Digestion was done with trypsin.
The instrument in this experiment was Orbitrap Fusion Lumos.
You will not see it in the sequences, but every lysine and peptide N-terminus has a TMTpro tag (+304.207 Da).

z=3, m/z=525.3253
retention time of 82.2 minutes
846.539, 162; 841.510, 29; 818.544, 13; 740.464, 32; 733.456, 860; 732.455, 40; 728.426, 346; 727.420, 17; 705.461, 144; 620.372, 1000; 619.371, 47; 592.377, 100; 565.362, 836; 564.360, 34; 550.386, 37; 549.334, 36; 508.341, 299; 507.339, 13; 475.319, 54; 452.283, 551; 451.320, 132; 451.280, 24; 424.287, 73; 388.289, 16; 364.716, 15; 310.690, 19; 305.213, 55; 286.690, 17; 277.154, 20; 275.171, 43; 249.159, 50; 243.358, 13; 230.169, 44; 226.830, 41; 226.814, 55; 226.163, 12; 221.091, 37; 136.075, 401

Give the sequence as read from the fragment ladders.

Precursor: m/z 525.3253; charge: 3+; neutral mass: 1572.954 Da.

The y ladder begins at 19.018 (water plus a proton) and is read from the C-terminus:
y1 451.320: +432.302 = K(+304.21)
y2 508.341: +57.021 = G
y3 565.362: +57.021 = G
y4 728.426: +163.064 = Y
y5 841.510: +113.084 = L/I
The gap from the last y ion to the whole peptide (MH+) is 732.45, which corresponds to an unresolved gap

For the b series, read from the N-terminus and start from a proton (1.007):
b1 452.283: +451.276 = F with the terminal +304.21
b2 549.334: +97.051 = P
b3 620.372: +71.038 = A
b4 733.456: +113.084 = L/I
b5 846.539: +113.083 = L/I

Peptide matched to the spectrum: FPAIIYGGK, computed mass 1572.952 Da. Caveat: nothing in these steps tells L from I.

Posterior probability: 99%
Peaks accounted for:
- 136.075: Y immonium
- 221.091: int YG
- 226.163: y1²⁺
- 249.159: int IY-CO
- 277.154: int IY
- 305.213: whole tag
- 364.716: y4²⁺
- 424.287: a1
- 451.320: y1
- 452.283: b1
- 508.341: y2
- 549.334: b2
- 565.362: y3
- 592.377: a3
- 620.372: b3
- 705.461: a4
- 728.426: y4
- 733.456: b4
- 818.544: a5
- 841.510: y5
- 846.539: b5